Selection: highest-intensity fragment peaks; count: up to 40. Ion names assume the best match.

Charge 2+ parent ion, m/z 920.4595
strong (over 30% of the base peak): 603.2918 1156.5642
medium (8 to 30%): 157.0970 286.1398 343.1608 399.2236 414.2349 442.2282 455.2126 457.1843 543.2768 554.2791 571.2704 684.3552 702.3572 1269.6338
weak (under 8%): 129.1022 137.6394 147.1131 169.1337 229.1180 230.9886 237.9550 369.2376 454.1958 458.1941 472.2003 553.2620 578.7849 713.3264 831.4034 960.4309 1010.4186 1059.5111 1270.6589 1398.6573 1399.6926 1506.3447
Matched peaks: y1 +K at 147.1131; y5 at 603.2918; y6 +V at 702.3572; y7 +E at 831.4034; y9 +VE at 1059.5111; y10 +P at 1156.5642; y10++ at 578.7849; b3 +GDL at 286.1398; b4 +G at 343.1608; b5 +V at 442.2282; b6 +E at 571.2704; b7 +I at 684.3552; y1-H2O at 129.1022; b6-H2O at 553.2620; a5 at 414.2349; a6 at 543.2768; internal GV at 157.0970; internal DL at 229.1180; internal LGVE at 399.2236; internal PVEE at 455.2126; internal PC(cam)AQ at 457.1843; internal PVEEV at 554.2791
Plausible peptides:
#1 GDLGVEIPVEEVPC(cam)AQK	0.99
Formula: C79H130N20O28S
Precursor mass error: -2.2 ppm
Precursor neutral mass: 1838.904 Da
Order not fixed by the main ion series: G1-L3, V9-E10, P13-Q16

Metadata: Protease used: trypsin. Fragmentation: HCD; instrument: Q Exactive HF.